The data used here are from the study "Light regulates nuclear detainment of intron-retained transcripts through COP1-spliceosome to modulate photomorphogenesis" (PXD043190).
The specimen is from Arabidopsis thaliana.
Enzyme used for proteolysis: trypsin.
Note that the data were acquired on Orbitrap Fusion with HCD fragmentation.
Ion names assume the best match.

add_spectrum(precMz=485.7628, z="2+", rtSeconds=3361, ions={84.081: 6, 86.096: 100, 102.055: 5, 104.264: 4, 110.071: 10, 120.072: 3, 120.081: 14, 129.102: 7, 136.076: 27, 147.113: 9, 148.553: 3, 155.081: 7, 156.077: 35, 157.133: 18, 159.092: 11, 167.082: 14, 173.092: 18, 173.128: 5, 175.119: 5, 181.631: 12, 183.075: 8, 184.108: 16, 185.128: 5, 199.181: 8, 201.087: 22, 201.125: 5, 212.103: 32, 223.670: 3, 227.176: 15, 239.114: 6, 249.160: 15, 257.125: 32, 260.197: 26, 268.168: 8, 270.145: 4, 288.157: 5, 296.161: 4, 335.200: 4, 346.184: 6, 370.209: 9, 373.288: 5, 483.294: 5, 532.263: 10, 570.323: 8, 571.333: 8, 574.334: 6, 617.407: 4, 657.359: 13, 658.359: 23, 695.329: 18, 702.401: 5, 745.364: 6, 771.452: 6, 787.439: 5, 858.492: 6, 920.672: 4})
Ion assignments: 156.077: y1 +H, 257.125: y2 +T, 370.209: y3 +I, 483.294: y4 +I, 570.323: y5 +S, 657.359: y6 +S, 201.087: b2 +EA, 239.114: y2-H2O, 183.075: b2-H2O, 296.161: b3-H2O, 102.055: a1, 173.092: a2, 157.133: int AI-CO, 173.128: int IS-CO, 185.128: int AI, 199.181: int II-CO, 201.125: int IS, 227.176: int II, 270.145: int ISS-H2O, 288.157: int ISS, 86.096: L/I immonium, 110.071: H immonium
Hits:
#1 EAISSIITH	99%
Modified residues: none
Formula: C42H71N11O15
Precursor error: -2.1 ppm
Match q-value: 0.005
Termini: one end was not made by the enzyme
Order taken from the database: E1-A2